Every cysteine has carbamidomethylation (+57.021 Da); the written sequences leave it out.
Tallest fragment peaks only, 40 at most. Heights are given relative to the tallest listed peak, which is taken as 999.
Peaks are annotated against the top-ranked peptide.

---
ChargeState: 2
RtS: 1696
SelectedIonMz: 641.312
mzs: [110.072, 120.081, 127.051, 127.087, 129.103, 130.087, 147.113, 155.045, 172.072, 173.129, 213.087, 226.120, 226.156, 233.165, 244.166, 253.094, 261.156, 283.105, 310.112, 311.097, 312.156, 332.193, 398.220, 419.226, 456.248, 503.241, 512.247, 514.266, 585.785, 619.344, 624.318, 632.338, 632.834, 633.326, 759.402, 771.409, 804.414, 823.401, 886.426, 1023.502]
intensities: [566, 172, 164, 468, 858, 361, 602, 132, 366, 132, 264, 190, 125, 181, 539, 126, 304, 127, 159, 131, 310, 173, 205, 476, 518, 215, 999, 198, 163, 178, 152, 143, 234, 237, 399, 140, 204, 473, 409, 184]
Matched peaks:
129.10: y1-H2O
130.09: y1-NH3
147.11: y1
155.05: b2-NH3
172.07: b2
261.16: y2
332.19: y3
419.23: y4
619.34: y6
759.40: y8-CH4SO
823.40: y8
886.43: b10-CH4SO
Candidates:
  GNSSLGM(ox)TVSANK - secure, 99%
PTMs: oxidation on M7 | Matched intensity: 39% | Source protein: Multiple PDZ domain protein (MPDZ, O75970) | Organism: Homo sapiens | Measured neutral mass: 1280.609 Da

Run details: Sample origin: Homo sapiens. Conditions of this sample: method: Q Exactive, LC-MS/MS. Digestion of the proteins employed trypsin. Method used for fragmentation: HCD.